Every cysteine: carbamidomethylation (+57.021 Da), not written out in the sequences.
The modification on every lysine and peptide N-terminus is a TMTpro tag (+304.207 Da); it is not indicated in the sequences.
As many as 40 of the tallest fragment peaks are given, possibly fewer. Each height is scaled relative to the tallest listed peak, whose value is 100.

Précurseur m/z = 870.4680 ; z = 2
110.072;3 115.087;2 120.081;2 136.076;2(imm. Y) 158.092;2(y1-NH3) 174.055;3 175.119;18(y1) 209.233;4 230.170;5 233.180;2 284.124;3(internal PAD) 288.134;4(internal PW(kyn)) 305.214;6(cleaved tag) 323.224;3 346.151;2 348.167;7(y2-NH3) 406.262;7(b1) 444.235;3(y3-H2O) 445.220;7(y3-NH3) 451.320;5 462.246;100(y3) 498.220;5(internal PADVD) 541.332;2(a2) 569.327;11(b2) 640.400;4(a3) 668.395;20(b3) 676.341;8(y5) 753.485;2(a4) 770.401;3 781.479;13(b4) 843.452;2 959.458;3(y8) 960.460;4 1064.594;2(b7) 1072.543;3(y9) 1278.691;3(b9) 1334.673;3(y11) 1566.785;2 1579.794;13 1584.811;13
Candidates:
1. TYVLPADVDPW(kyn)R, 90%
Modified residues: oxidation to kynurenine on W11 | Theoretical neutral mass: 1738.9215 Da | Precursor error: -0.0 ppm | Cleavages seen: 7 of 11 | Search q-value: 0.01 | Protein match: Heat shock protein beta-2 (HSPB2, Q16082) | Residues: 120-131 | Taxon: Homo sapiens | Observed mass: 1738.921 Da

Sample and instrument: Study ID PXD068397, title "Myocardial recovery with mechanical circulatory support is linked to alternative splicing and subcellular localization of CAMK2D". The sample analysed here came from Homo sapiens. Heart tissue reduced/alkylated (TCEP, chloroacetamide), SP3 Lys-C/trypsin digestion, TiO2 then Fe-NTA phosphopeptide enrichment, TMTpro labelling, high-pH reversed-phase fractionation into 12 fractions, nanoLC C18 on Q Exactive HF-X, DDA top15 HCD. Digested with trypsin. Mass spectrometer used: Q Exactive HF-X. The software merged each recognised isotope cluster into one peak at charge 1.